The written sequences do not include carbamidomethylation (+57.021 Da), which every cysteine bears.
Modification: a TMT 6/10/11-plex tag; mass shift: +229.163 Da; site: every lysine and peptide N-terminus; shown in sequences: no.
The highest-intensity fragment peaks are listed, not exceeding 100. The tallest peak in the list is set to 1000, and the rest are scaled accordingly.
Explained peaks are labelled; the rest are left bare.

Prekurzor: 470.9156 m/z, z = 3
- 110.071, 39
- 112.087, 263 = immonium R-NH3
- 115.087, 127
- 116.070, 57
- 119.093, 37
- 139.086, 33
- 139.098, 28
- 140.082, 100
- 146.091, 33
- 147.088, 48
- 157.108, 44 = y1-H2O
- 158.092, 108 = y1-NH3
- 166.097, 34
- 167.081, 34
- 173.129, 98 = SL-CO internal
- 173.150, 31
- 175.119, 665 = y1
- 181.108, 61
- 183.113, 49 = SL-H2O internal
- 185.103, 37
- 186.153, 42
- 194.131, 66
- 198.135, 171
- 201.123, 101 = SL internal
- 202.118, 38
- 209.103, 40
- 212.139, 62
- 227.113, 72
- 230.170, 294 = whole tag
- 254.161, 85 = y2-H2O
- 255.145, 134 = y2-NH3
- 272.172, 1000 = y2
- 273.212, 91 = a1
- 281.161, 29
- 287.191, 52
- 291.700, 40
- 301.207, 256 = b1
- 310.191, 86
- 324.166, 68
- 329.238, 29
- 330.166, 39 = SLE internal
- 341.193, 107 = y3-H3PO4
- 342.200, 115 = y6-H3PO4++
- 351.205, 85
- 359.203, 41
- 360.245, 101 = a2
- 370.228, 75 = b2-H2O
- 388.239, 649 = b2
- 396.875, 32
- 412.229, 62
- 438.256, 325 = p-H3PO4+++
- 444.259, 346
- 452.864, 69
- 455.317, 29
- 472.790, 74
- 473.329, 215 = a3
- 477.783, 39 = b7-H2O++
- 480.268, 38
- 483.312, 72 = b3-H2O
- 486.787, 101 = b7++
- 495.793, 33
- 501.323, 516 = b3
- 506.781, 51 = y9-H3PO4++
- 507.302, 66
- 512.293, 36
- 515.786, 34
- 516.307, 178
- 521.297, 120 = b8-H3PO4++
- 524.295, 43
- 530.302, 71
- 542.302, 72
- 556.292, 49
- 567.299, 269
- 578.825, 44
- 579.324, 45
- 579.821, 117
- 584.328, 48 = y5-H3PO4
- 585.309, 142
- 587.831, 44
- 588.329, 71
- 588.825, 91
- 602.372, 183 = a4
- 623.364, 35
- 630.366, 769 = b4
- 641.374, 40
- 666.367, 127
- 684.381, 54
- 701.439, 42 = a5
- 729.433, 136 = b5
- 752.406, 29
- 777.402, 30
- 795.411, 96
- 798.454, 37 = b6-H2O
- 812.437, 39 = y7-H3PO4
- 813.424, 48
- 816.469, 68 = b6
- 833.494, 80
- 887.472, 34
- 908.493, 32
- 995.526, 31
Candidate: ASLEVSRS(ph)PR - 95%
Modified residues: phosphorylation on S8
Molecular formula: C53[13C]4H101N17[15N]O21P
Precursor mass error: +1.3 ppm
Intensity explained: 62%
Bond coverage: 9 of 9
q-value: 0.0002
Protein: Dolichol-phosphate mannosyltransferase subunit 1 (DPM1, O60762)
Protein positions: 2-11
Residues whose order the peaks leave open: none

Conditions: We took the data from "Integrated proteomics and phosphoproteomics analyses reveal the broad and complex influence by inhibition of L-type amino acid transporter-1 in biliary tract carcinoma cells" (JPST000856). Sample: Homo sapiens. The sample: strain: HuCCT1; material: biliary tract cancer cells; extract: IMAC phosphopeptide enrichment. The proteins were cleaved with trypsin. Instrument used: Q Exactive.